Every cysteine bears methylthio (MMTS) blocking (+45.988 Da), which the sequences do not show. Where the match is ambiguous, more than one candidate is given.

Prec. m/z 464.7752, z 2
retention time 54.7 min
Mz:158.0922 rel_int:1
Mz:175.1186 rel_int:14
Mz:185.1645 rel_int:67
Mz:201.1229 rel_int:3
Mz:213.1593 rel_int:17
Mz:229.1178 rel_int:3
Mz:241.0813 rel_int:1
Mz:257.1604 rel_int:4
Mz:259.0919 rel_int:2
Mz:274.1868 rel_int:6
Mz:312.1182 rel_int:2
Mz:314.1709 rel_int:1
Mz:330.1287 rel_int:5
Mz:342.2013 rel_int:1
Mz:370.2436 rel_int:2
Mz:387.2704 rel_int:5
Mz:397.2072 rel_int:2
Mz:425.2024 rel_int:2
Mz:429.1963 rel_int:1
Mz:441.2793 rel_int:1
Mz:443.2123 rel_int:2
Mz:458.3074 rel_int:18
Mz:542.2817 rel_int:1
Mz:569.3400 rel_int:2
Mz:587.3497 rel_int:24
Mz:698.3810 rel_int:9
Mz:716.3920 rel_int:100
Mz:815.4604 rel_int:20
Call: LVEEALVR
Match confidence: 0.99
Elemental formula: C41H73N11O13
Monoisotopic mass: 927.5389 Da
Precursor mass error: -3.3 ppm
Share of listed intensity explained: 99%
Backbone bonds with an ion: 7 of 7
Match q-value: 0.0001
Protein match: Uncharacterized protein (AXG93_399s1250, A0A176WL04)
Protein positions: 2116-2123
Neutral mass: 927.536 Da
Residues the ladder does not order: none
Peak annotations:
ion	m/z
y1-NH3	158.09
y1	175.12
a2	185.16
VE-CO internal	201.12
b2	213.16
VE internal	229.12
EE-H2O internal	241.08
y2-NH3	257.16
EE internal	259.09
y2	274.19
EEA-H2O internal	312.12
EAL internal	314.17
EEA internal	330.13
b3	342.20
y3-NH3	370.24
y3	387.27
VEEA internal	429.20
y4-NH3	441.28
EEAL internal	443.21
y4	458.31
b5	542.28
y5-H2O	569.34
y5	587.35
y6-H2O	698.38
y6	716.39
y7	815.46

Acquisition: Organism of origin: Marchantia polymorpha. Proteolysis was carried out with trypsin. The mass spectrometer used was Orbitrap Exploris 480, with HCD as the fragmentation method.